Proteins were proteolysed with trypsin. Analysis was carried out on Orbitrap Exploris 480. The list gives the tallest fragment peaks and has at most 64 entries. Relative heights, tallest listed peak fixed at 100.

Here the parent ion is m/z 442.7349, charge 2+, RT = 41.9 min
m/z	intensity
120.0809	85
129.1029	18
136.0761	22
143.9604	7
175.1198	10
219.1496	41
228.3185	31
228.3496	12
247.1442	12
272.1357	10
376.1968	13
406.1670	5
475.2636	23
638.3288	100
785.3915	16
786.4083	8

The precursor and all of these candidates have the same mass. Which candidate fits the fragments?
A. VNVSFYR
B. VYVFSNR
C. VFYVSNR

C
How many b and y ions does each candidate match? 2 for A, 3 for B and 6 for C.

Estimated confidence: 99%
Fragment matches: y1 +R 175.1198 | y3 +SN 376.1968 | y4 +V 475.2636 | y5 +Y 638.3288 | y6 +F 785.3915 | b2 +VF 247.1442 | y2-NH3 272.1357 | a2 219.1496 | imm(F) 120.0809 | imm(Y) 136.0761